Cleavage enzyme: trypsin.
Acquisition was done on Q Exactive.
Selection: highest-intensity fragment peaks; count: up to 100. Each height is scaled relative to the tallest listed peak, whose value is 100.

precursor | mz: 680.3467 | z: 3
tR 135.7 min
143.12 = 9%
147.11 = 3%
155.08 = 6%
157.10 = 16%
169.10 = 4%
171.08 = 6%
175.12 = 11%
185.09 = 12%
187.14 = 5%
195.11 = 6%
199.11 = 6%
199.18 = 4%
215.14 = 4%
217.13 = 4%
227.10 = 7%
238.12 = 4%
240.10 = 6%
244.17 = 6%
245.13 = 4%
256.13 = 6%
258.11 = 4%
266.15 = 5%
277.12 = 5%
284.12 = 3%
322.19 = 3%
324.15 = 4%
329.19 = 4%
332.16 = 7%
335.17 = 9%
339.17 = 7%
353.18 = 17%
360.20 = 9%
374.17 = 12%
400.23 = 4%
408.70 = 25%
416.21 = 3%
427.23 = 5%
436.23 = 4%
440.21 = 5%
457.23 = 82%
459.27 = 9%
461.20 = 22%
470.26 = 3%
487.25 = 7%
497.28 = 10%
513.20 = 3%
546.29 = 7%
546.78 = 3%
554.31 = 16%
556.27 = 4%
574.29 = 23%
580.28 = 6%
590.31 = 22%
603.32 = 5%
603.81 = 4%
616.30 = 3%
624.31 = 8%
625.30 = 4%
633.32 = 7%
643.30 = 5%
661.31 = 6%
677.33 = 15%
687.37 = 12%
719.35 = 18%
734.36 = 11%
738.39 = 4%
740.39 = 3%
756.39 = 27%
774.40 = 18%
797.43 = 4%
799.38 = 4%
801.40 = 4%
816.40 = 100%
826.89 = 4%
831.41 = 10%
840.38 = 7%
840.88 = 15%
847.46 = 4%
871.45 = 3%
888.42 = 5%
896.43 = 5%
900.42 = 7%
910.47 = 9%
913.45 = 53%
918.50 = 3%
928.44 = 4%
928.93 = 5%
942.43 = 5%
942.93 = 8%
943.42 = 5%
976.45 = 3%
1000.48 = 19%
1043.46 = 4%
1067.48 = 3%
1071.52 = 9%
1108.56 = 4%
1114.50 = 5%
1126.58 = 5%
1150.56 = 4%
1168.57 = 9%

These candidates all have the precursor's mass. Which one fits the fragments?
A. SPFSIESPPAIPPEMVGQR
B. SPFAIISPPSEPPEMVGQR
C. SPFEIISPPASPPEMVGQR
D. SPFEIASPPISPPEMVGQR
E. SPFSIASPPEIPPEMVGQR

Result: C, SPFEIISPPASPPEMVGQR.

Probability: 99%
Assignments: y7 at 816.40 | y8++ at 457.23 | y8 at 913.45 | b7-H2O at 756.39 | y7++ at 408.70 | b5 at 574.29 | b4 at 461.20 | y5 at 590.31 | y9 at 1000.48 | y6 at 719.35 | b7 at 774.40 | internal SPPA at 353.18 | a2 at 157.10 | b6 at 687.37 | internal PFE at 374.17 | b2 at 185.09 | y1 at 175.12 | y4 at 459.27 | y3 at 360.20 | y11 at 1168.57 | y10 at 1071.52 | y12-H2O++ at 624.31 | a5 at 546.29 | internal PFEI at 487.25 | b3 at 332.16 | y12++ at 633.32 | internal PE at 227.10 | internal PP at 195.11 | internal PAS at 256.13 | internal PE-CO at 199.11 | internal PPA at 266.15 | b11 at 1126.58 | internal FE at 277.12 | y8-NH3 at 896.43 | internal PF-CO at 217.13 | b5-H2O at 556.27 | internal PF at 245.13 | b11-H2O at 1108.56 | internal PPE at 324.15 | internal PA at 169.10 | internal PAS-H2O at 238.12 | y11-H2O at 1150.56 | b8 at 871.45